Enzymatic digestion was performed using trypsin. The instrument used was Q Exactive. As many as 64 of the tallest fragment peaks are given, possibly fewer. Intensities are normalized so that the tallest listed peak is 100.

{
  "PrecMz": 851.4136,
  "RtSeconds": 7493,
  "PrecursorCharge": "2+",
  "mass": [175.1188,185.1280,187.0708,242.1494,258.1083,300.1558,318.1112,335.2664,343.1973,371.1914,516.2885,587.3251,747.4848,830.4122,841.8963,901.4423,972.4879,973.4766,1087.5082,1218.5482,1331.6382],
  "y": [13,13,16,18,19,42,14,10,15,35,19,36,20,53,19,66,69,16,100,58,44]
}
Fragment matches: 175.1188 = y1; 516.2885 = y5; 587.3251 = y6; 830.4122 = y8; 901.4423 = y9; 972.4879 = y10; 1087.5082 = y11; 1218.5482 = y12; 1331.6382 = y13; 185.1280 = b2; 242.1494 = b3; 371.1914 = b4; 343.1973 = a4; 187.0708 = int(GE); 258.1083 = int(AGE); 300.1558 = int(GEL); 318.1112 = int(MDA)
Matches:
1) LAGELMDAANEAGNAVR, 99%
Modifications: none
Molecular formula: C69H116N22O26S
Monoisotopic mass: 1700.8152 Da
Mass error: -1.5 ppm
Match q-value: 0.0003